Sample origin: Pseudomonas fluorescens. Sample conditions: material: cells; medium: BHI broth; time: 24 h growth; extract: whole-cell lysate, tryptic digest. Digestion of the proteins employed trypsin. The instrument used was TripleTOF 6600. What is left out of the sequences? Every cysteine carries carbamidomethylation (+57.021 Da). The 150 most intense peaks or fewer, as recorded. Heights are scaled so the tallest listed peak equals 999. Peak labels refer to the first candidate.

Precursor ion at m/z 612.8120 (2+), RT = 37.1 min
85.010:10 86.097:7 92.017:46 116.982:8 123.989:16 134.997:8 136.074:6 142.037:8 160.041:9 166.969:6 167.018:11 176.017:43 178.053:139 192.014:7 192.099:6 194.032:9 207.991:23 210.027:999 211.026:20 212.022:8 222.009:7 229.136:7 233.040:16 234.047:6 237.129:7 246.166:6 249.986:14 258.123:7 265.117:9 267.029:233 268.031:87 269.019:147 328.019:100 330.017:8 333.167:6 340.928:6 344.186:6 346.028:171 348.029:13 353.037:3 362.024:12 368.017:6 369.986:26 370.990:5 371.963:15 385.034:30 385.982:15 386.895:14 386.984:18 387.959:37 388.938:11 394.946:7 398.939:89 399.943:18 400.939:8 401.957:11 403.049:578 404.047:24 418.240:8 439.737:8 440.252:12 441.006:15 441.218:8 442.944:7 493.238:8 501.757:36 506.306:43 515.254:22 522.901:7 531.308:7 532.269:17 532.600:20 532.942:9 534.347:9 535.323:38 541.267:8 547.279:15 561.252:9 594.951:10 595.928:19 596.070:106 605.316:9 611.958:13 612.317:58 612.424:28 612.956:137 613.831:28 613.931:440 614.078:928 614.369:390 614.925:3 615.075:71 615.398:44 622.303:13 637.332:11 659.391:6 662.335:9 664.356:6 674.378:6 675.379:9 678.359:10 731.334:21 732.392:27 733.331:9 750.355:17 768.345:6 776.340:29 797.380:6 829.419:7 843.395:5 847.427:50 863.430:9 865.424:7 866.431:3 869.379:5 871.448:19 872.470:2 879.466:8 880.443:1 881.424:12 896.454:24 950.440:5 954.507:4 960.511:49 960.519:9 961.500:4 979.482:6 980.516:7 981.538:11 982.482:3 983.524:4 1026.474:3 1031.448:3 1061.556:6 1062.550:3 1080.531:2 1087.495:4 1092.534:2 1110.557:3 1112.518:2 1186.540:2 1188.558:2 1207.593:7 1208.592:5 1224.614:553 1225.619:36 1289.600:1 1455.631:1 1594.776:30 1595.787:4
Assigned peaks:
- 418.240: y_4
- 547.279: y_5 +E
- 675.379: y_6 +K
- 732.392: y_7 +G
- 847.427: y_8 +D
- 960.511: y_9 +L
- 1061.556: y_10 +T
- 265.117: b_2 +YT
- 493.238: b_4 +LD
- 678.359: b_6 +GK
- 344.186: y_3-NH3
- 829.419: y_8-H2O
- 1224.614: precursor
- 86.097: L/I immonium
- 136.074: Y immonium
- 1062.550: y_10 13C
- 1225.619: precursor 13C
Top candidate: YTLDGKEGSVR (90%)
Modifications: none
Chemical formula: C52H85N15O19
Precursor error: -4.2 ppm
Matched intensity: 12%
Bonds covered: 7 of 10
Residues the ladder does not order: G8-R11